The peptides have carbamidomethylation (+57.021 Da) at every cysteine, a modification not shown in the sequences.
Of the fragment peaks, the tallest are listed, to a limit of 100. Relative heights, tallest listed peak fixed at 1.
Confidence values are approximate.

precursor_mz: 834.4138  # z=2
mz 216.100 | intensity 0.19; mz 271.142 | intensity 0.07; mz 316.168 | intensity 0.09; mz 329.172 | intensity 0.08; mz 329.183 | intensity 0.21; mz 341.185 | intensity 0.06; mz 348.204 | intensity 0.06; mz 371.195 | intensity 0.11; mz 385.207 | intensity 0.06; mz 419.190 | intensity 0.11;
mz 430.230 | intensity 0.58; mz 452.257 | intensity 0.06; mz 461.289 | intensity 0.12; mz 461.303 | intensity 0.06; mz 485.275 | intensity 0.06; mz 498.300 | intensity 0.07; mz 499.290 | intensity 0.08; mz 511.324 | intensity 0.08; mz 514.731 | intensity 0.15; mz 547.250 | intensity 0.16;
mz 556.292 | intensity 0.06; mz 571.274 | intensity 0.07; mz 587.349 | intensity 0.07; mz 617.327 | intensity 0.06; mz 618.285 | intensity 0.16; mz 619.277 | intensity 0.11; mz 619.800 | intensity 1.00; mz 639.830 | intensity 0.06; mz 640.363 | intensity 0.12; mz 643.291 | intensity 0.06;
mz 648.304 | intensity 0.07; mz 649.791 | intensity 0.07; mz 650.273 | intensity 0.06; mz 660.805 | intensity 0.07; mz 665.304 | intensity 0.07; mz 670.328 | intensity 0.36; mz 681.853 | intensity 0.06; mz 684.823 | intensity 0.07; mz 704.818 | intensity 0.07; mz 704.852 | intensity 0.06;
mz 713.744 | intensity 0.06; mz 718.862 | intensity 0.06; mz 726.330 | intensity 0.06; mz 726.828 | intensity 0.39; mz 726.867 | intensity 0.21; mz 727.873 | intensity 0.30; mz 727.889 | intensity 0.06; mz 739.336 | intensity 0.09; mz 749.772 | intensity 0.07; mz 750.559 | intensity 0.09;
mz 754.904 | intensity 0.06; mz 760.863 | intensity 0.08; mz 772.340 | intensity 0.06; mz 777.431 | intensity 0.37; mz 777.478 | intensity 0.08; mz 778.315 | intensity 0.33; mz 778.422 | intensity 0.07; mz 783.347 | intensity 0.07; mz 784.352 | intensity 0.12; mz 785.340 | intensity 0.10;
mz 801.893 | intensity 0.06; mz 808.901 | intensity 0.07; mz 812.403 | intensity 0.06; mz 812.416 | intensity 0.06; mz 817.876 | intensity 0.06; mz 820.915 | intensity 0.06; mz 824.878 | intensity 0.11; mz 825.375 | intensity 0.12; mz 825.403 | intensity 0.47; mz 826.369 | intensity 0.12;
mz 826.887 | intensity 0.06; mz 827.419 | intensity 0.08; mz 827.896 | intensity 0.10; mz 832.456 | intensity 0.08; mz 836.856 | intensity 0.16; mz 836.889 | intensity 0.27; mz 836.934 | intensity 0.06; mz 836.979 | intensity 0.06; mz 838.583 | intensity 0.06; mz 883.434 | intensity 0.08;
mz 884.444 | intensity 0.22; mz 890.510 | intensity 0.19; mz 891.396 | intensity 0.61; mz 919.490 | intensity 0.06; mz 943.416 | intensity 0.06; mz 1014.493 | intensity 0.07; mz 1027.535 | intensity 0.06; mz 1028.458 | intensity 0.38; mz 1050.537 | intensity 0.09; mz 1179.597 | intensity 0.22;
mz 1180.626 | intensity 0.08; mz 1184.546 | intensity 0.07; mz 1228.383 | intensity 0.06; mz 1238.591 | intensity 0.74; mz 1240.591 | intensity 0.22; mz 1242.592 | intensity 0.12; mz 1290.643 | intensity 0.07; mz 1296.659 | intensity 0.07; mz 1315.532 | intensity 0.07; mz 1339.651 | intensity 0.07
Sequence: SQLTPLHLCAQEDR
Estimated confidence: confident, 99%
Mods: only the fixed ones
Mass error: +2.0 ppm
Matched intensity: 50%
Measured neutral mass: 1666.813 Da
Ions assigned:
419.190: y3
547.250: y4
618.285: y5
778.315: y6
891.396: y7
1028.458: y8
514.731: y8^2+
571.274: y9^2+
1238.591: y10
619.800: y10^2+
1339.651: y11
670.328: y11^2+
726.867: y12^2+
216.100: b2
329.183: b3
430.230: b4
640.363: b6
777.431: b7
890.510: b8
1050.537: b9
825.403: prec-18^2+
348.204: internal PLH
461.289: internal PLHL

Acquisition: This one is from Adineta vaga. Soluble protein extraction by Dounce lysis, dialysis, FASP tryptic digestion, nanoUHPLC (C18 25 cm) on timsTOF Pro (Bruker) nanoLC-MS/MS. Recorded for this sample: material: whole animal soluble protein extract. The protease used was trypsin. These spectra were measured on timsTOF Pro.